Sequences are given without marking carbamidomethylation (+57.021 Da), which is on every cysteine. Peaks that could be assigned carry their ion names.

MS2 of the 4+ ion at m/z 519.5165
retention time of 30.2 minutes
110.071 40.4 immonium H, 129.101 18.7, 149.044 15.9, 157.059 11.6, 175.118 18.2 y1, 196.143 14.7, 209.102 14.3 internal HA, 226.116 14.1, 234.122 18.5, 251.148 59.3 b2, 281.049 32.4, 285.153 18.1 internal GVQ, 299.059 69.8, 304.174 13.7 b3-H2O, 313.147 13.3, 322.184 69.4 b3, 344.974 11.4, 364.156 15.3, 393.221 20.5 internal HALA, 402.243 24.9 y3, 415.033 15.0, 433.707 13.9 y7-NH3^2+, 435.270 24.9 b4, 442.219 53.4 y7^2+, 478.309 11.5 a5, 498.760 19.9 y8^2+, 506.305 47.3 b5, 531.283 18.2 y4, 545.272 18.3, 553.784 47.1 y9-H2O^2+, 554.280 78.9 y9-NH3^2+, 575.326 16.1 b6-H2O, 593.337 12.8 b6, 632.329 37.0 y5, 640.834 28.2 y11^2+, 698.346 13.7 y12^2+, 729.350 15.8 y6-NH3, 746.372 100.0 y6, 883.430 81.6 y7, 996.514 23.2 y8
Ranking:
  LHALASSDGVQIHNTENIR - secure
Chemical formula: C87H143N29O30; Precursor error: -9.0 ppm; Explained intensity: 77%; Protein: Ankyrin repeat and SOCS box protein 6 (ASB6, Q9NWX5); Residues: 176-194; Measured neutral mass: 2074.037 Da

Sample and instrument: Sample source (organism): Homo sapiens. Acquired with HCD fragmentation.